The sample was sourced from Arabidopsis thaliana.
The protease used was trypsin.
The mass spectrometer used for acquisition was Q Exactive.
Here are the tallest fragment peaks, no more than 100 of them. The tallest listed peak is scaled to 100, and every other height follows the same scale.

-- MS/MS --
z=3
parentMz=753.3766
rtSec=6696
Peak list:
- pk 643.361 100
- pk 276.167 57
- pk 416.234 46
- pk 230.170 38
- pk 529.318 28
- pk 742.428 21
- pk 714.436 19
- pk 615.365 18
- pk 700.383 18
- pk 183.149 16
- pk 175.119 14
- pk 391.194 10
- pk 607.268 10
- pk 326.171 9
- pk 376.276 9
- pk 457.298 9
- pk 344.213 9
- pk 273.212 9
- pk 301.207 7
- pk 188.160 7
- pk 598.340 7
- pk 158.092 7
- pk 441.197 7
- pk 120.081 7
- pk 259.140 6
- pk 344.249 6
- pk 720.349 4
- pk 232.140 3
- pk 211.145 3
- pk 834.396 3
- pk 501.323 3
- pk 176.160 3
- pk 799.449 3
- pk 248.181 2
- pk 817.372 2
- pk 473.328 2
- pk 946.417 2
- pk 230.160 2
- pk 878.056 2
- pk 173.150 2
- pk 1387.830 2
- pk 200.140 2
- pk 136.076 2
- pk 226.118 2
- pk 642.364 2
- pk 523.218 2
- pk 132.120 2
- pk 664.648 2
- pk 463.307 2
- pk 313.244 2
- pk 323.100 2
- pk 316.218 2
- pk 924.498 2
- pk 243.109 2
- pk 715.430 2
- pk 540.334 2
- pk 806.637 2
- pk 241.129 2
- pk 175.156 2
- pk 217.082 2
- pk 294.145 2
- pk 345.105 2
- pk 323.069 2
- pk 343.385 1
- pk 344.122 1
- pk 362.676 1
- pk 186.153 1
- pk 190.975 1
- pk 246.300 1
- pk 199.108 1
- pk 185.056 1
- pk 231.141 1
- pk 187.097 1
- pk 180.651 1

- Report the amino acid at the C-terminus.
  R, arginine.

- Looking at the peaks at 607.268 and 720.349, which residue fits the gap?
  The spacing comes out at 113.081. That corresponds to leucine or isoleucine (L/I), residue mass 113.084.

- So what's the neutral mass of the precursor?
  2257.108 Da. Working: subtract the proton mass 1.00728 from the m/z, then multiply by 3.

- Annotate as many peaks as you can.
  y1 +R (175.119), y2 +T (276.167), y3 +D (391.194), y5 +TD (607.268), y6 +I (720.349), y7 +N (834.396), b1 +[TMT6plex]-A (301.207), b2 +D (416.234), b3 +L (529.318), b4 +N (643.361), b5 +V (742.428), y1-NH3 (158.092), y2-NH3 (259.140), y3-H2O++ (187.097), y7-NH3 (817.372), a1 (273.212), a3 (501.323), a4 (615.365), a5 (714.436), int PL-CO (183.149), int PL (211.145), int TD (217.082), int NQ (243.109), int PLD (326.171), int DDN (345.105), int PLDD (441.197), cleaved tag (230.170)

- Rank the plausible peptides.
  [TMT6plex]-ADLNVPLDDNQNITDDTR
How sure: confident
Next best: nothing close

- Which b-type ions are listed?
  b1, b2, b3, b4 and b5.

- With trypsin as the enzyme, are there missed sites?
  Zero.